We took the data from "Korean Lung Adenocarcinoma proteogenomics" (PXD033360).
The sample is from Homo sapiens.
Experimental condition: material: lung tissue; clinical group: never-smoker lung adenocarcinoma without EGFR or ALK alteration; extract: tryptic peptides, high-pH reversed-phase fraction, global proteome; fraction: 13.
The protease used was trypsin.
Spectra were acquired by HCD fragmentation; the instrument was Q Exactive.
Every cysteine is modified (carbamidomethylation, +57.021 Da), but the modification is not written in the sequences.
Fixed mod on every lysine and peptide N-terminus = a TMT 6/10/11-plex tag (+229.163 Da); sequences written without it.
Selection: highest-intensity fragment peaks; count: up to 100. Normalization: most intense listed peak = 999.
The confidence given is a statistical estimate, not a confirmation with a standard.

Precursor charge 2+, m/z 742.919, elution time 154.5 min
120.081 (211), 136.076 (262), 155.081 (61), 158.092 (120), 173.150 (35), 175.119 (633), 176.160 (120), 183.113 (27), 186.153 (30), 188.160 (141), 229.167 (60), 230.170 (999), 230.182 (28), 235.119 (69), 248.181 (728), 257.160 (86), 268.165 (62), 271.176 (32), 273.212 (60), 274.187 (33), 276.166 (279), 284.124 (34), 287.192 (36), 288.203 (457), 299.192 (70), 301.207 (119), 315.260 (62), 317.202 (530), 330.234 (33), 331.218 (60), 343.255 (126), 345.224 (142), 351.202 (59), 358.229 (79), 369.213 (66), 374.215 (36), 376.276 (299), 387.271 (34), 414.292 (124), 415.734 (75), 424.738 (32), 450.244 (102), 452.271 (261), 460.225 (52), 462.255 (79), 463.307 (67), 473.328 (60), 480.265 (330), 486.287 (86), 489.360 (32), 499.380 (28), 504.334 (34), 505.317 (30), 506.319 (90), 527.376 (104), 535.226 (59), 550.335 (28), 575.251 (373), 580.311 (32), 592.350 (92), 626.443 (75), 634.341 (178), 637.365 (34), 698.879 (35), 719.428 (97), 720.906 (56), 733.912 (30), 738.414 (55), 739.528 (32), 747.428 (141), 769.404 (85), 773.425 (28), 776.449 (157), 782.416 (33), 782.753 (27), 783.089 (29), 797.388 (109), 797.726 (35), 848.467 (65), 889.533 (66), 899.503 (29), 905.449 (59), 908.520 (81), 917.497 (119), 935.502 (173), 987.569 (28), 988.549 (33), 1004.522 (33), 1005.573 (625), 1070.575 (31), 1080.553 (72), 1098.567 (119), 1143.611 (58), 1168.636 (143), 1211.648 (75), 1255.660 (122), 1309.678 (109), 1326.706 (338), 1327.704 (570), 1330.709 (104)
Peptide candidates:
1. SYPGLTSYLVR	secure, 99%
Modified residues: only the fixed ones | Elemental formula: C66[13C]4H110N15[15N]O19 | Intensity explained: 44% | Bond coverage: 10 of 10 | Protein match: Neutrophil gelatinase-associated lipocalin (LCN2, P80188)
Matched peaks: 136.08 is immonium Y; 158.09 is y1-NH3; 175.12 is y1; 230.17 is intact tag; 257.16 is y2-NH3; 268.17 is internal PGL; 274.19 is y2; 317.20 is b1; 369.21 is internal PGLT; 387.27 is y3; 452.27 is a2; 462.26 is b2-H2O; 480.27 is b2; 550.34 is y4; 634.34 is b4; 637.37 is y5; 719.43 is a5; 733.91 is p-H2O++; 738.41 is y6; 747.43 is b5; 848.47 is b6; 908.52 is y8; 917.50 is b7-H2O; 935.50 is b7; 987.57 is y9-H2O; 988.55 is y9-NH3; 1005.57 is y9; 1070.58 is a8; 1080.55 is b8-H2O; 1098.57 is b8; 1168.64 is y10; 1211.65 is b9